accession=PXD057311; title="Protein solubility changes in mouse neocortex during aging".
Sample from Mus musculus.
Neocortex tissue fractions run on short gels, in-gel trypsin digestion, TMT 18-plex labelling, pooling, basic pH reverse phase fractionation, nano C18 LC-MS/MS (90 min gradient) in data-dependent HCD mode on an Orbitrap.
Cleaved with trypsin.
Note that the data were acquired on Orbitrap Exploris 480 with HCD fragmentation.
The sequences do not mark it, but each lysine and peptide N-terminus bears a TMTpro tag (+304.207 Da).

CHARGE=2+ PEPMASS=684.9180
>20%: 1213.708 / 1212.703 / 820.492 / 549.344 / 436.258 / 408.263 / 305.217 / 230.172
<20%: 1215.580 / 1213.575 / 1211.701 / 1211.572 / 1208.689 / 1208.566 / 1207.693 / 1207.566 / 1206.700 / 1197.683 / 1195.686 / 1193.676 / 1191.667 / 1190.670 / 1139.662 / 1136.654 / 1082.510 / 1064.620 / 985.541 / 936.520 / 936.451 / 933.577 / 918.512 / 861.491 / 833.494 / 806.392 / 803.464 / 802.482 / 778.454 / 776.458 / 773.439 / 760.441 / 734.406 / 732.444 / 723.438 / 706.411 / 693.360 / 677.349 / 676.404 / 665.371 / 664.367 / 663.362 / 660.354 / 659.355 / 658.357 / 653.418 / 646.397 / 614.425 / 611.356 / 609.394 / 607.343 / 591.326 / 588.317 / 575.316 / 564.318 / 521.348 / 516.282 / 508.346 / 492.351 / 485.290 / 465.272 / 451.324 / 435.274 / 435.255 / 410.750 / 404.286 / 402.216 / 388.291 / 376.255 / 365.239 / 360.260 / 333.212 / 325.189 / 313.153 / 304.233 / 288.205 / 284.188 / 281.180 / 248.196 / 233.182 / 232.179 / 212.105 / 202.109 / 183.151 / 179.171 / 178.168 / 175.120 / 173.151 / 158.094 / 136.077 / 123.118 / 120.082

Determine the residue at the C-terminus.
Lysine (K)

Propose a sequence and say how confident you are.
- MLPNTGK	99%

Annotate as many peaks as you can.
451.32 y1; 508.35 y2; 609.39 y3; 723.44 y4; 820.49 y5; 410.75 y5++; 933.58 y6; 436.26 b1; 549.34 b2; 646.40 b3; 760.44 b4; 861.49 b5; 918.51 b6; 706.41 y4-NH3; 802.48 y5-H2O; 803.46 y5-NH3; 408.26 a1; 521.35 a2; 732.44 a4; 833.49 a5; 676.40 parent-NH3++; 212.11 int(PN); 313.15 int(PNT); 325.19 int(LPN); 305.22 whole tag
Probably mixed in: EAGDEFELR [z=2] - 175.12 y1; 288.21 y2; 564.32 y4; 677.35 b4; 693.36 y5; 806.39 b5; 936.45 y8; 1082.51 b7